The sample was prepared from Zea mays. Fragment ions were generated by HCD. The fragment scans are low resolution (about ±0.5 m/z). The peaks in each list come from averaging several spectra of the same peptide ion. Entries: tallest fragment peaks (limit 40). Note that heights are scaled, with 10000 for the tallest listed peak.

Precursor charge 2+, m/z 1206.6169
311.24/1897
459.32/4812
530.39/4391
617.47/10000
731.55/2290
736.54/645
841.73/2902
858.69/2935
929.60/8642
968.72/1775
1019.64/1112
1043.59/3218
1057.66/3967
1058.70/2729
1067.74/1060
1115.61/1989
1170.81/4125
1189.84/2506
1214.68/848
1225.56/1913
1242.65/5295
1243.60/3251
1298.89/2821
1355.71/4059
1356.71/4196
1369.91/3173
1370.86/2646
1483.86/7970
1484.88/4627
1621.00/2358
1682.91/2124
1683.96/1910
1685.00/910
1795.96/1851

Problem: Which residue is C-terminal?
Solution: K, that is, lysine.

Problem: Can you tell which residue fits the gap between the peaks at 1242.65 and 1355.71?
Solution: Here the gap is 113.06, a match for leucine or isoleucine (L/I) with its residue mass of 113.08.

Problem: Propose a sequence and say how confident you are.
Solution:
1) FNDLSTNHNAQLQAQISALQAK (firm)

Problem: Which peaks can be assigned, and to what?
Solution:
y4 459.32
y5 530.39
y6 617.47
y8 858.69
y9 or b8 929.60
b18-H2O 2+ 968.72
b9 1043.59
y10 1057.66
y10 isotope 1058.70
y11 1170.81
a11 1214.68
b11-NH3 1225.56
b11 1242.65
b11 isotope 1243.60
y12 1298.89
b12 1355.71
b12 isotope 1356.71
y13 1369.91
y13 isotope 1370.86
y14 1483.86
y14 isotope 1484.88
y15 1621.00
b15 1682.91
b15 isotope 1683.96
b16 1795.96